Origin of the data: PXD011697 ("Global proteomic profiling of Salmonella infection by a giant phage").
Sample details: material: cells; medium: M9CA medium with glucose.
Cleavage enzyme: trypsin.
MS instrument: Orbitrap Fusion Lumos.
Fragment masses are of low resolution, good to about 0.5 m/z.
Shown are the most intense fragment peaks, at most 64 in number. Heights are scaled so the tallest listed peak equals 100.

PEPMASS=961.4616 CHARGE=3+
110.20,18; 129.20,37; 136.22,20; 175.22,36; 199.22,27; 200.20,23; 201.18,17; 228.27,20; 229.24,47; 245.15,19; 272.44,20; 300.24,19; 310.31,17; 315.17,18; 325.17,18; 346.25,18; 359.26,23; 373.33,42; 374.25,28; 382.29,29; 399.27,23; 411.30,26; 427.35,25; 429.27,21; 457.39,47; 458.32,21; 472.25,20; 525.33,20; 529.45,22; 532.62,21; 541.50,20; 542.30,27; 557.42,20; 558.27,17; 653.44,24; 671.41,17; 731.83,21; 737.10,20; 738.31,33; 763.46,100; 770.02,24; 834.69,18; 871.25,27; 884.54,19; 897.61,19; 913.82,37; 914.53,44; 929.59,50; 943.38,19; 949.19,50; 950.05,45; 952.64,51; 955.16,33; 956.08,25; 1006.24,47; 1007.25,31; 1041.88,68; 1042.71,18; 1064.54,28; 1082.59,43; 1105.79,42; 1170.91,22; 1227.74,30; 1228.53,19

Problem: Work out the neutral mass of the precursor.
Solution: With 1.00728 as the proton mass, (m/z − 1.00728) × 3 = 2881.363 Da.

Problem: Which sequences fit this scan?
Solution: TPFTEQHLQPFETVYGEDPHGLSPR
Match confidence: 99%

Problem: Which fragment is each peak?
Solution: 110.20 (imm. H), 136.22 (imm. Y), 175.22 (y_1), 199.22 (b_2), 346.25 (b_3), 359.26 (y_3), 382.29 (y_7++), 429.27 (b_4-H2O), 472.25 (y_4), 529.45 (y_5), 763.46 (y_7), 871.25 (b_23+++), 929.59 (b_16-H2O++), 1064.54 (y_10), 1082.59 (b_9), 1227.74 (y_11)

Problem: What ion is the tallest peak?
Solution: At m/z 763.46: y_7, corresponding to the last 7 residues (PHGLSPR), charge 1+.

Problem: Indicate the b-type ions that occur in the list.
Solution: b2, b3, b9 and b23.

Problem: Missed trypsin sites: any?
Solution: There are none.